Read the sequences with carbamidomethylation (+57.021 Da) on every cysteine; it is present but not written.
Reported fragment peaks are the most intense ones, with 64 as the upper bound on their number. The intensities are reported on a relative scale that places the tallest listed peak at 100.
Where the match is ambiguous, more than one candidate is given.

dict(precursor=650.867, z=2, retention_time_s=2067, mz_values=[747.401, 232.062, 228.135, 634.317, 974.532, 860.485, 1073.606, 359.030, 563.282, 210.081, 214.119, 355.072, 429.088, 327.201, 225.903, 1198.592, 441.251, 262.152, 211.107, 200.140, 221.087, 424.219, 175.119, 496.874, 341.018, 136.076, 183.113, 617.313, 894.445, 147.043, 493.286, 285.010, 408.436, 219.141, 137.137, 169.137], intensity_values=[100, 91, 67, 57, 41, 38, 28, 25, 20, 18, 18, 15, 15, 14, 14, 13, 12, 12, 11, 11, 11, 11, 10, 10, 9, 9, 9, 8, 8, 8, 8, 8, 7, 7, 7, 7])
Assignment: LNVNILATAESR, 0.50; else LNVNIIATAESR, 0.50
The sequence fits with Ile and with Leu.
Matched peaks for the first candidate: y1 175.119, y2 262.152, y5 563.282, y6 634.317, y7 747.401, y8 860.485, y9 974.532, y10 1073.606, b2 228.135, b3 327.201, b4 441.251, b2-NH3 211.107, b4-NH3 424.219, a2 200.140, int. NV 214.119

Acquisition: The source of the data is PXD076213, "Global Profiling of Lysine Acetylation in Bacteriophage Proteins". Proteins were proteolysed with trypsin. Tandem mass spectra were obtained on Q Exactive HF by means of HCD fragmentation.